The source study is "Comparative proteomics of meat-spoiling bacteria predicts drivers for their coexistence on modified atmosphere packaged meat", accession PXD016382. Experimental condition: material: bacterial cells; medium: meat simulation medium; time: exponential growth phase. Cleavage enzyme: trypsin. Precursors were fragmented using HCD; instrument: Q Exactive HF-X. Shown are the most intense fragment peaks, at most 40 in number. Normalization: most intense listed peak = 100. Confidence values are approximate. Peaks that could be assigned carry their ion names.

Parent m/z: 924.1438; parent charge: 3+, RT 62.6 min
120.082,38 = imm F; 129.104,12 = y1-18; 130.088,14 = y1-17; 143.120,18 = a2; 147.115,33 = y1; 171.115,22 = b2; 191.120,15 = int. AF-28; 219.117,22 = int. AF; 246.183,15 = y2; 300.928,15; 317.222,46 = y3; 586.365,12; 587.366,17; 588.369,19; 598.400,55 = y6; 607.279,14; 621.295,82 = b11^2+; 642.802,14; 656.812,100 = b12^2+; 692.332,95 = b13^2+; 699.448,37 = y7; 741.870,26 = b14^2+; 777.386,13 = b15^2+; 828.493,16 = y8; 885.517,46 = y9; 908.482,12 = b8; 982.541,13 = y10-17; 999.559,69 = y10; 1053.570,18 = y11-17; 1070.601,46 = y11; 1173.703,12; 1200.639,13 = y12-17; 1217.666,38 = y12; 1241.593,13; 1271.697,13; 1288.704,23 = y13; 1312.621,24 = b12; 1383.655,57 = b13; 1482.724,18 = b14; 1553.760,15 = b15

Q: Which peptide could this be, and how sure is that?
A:
* AVLEMVHQSMDAAVAFANGETPAIAVK (99%)

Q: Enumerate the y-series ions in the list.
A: y1, y2, y3, y6, y7, y8, y9, y10, y11, y12 and y13.

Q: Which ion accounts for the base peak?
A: m/z 656.812 is assigned as b12^2+, that is, the first 12 residues (AVLEMVHQSMDA), charge 2+.

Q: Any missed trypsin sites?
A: Missed sites: 0.